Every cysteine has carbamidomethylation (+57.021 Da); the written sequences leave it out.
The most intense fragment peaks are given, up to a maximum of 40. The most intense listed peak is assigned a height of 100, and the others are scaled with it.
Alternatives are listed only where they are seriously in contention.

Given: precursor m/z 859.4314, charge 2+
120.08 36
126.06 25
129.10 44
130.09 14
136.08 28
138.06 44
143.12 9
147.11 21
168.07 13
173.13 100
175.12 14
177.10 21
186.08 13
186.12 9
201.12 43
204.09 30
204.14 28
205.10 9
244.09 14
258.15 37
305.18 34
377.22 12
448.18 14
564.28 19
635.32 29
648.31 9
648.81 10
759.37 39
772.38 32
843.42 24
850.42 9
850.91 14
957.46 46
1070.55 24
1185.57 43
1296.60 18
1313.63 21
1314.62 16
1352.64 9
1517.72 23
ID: TVGFQDINAHACVTGK, confident
Chemical formula: C73H116N22O24S
Backbone bonds with an ion: 13 of 15
From protein: glutamate dehydrogenase [NAD(P)(+)] (692939, Q2F5R4)
Precursor neutral mass: 1716.848 Da
Assignments: 120.08 = immonium F, 129.10 = y1-H2O, 130.09 = y1-NH3, 147.11 = y1, 173.13 = a2, 177.10 = int(GF-CO), 186.12 = y2-H2O, 201.12 = b2, 204.14 = y2, 205.10 = int(GF), 244.09 = int(QD), 258.15 = b3, 305.18 = y3, 448.18 = int(GFQD), 564.28 = y5, 635.32 = y6, 648.31 = b6, 648.81 = y12-NH3^2, 759.37 = y14^2, 772.38 = y7, 843.42 = y8, 850.42 = precursor-H2O^2, 850.91 = precursor-NH3^2, 957.46 = y9, 1070.55 = y10, 1185.57 = y11, 1313.63 = y12, 1517.72 = y14

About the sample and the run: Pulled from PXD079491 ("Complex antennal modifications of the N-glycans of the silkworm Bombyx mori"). The analysed material came from Bombyx mori. Experimental condition: extract: HILIC glycopeptide enrichment, trypsin in-solution digest. Protease used: trypsin. The instrument was Q Exactive HF, and the fragmentation method was HCD.